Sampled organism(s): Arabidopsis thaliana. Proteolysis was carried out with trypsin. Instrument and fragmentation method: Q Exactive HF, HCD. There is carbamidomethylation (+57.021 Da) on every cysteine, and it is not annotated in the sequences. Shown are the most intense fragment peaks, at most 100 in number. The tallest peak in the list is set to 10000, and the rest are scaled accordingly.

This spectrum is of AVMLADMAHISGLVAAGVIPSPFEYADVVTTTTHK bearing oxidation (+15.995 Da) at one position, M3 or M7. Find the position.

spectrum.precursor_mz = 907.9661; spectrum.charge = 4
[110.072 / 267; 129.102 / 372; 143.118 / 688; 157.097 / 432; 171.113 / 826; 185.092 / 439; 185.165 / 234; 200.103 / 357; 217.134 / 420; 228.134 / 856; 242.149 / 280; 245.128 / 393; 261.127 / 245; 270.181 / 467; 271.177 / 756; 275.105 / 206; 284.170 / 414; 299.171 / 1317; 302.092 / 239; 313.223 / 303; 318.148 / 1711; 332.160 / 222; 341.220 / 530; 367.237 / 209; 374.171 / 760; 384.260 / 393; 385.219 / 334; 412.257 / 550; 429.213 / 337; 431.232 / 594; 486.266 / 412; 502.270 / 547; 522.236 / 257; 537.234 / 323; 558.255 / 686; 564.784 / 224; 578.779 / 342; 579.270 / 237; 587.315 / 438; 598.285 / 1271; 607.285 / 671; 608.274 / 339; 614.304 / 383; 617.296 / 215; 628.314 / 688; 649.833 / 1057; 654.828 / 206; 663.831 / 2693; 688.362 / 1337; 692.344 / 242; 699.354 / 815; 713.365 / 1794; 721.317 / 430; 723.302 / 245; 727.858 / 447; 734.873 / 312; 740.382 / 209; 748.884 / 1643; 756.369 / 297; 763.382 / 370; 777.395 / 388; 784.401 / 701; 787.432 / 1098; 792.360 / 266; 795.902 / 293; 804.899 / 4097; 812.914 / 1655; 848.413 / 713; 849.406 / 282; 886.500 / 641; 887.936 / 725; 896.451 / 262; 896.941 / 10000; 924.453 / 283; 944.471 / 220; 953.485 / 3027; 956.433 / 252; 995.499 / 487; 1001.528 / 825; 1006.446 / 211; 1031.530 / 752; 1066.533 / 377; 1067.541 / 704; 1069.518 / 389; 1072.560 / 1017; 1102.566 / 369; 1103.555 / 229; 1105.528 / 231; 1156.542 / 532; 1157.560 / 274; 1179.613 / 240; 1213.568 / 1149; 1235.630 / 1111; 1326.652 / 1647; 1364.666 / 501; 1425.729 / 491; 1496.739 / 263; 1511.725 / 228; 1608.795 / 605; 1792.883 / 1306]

Site: M3. Peptide: AVM(ox)LADMAHISGLVAAGVIPSPFEYADVVTTTTHK. The signal assigned to b3 at 318.148, b4 at 431.232 and b5 at 502.270 is compatible with M3 and not with M7.

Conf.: high, 99%
Fragment annotation:
ion	m/z
y2	284.170
y3	385.219
y4	486.266
y5	587.315
y6	688.362
y7	787.432
y8	886.500
y9	1001.528
y10	1072.560
y11	1235.630
y12	1364.666
y13	1511.725
y13++	756.369
y14	1608.795
y14++	804.899
y15++	848.413
y16	1792.883
y16++	896.941
y17++	953.485
y19++	1031.530
y21++	1102.566
b2	171.113
b3	318.148
b4	431.232
b5	502.270
b6	617.296
b9	956.433
b10	1069.518
b11	1156.542
b11++	578.779
b12	1213.568
b12++	607.285
b13	1326.652
b13++	663.831
b14	1425.729
b14++	713.365
b15++	748.884
b16++	784.401
b17++	812.914
y1-H2O	129.102
y14-H2O++	795.902
y16-H2O++	887.936
y17-H2O++	944.471
b4-CH4SO	367.237
b13-H2O++	654.828
a2	143.118
internal GV	157.097
internal PS	185.092
internal AAG	200.103
internal PF-CO	217.134
internal AGV	228.134
internal VAA	242.149
internal PF	245.128
internal M(ox)L	261.127
internal GLV	270.181
internal VAAG	299.171
internal SPF	332.160
internal GLVA	341.220
internal PFE	374.171
internal PSPF	429.213
internal PFEY	537.234
internal PSPFE	558.255
internal PFEYA	608.274
internal PSPFEY	721.317
internal PFEYAD	723.302
immonium H	110.072